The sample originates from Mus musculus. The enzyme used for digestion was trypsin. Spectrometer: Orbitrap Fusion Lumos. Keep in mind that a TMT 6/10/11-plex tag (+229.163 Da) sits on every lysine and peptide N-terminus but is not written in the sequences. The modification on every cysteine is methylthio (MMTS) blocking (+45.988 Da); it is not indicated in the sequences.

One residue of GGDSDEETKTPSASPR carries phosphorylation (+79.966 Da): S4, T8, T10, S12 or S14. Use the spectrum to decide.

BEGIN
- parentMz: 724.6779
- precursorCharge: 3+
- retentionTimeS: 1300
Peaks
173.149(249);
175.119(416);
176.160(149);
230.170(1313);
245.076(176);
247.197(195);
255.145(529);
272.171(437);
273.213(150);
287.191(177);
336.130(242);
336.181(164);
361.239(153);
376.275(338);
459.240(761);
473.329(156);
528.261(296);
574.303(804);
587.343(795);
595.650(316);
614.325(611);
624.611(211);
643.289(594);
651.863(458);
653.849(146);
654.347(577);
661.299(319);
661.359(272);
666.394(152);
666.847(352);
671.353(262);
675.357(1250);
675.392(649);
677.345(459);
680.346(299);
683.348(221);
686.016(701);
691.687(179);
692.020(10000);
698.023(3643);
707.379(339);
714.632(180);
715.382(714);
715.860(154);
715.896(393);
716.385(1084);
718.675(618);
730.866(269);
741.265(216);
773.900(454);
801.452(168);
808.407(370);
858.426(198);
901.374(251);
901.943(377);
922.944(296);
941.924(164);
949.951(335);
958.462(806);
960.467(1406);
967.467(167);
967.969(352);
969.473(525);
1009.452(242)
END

The observation of y9++ at 587.343, y10++ at 651.863 and y11++ at 716.385 is consistent with S4 and inconsistent with T8. On the basis of y9++ at 587.343, y10++ at 651.863 and y11++ at 716.385, the site that fits is S4, not T10. The evidence from y9++ at 587.343, y6 at 614.325 and y11++ at 716.385 fits S4 and not S12. The modification sits at S4, so the peptide is GGDS(+79.97)DEETKTPSASPR.

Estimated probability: 0.99
Fragment ions: y1 at 175.119; whole tag at 230.170; internal DE at 245.076; y2-NH3 at 255.145; y2 at 272.171; b1 at 287.191; b3 at 459.240; b4-H3PO4 at 528.261; y9++ at 587.343; y6 at 614.325; b5-H3PO4 at 643.289; y10++ at 651.863; b9-H3PO4++ at 680.346; precursor-H3PO4+++ at 692.020; y11-H2O++ at 707.379; y11++ at 716.385; precursor-H2O+++ at 718.675; b10-H3PO4++ at 730.866; b5 at 741.265; y12++ at 773.900; y13-H3PO4++ at 808.407; b13-H3PO4++ at 858.426; b7-H3PO4 at 901.374; b14-H3PO4++ at 901.943; b14-H2O++ at 941.924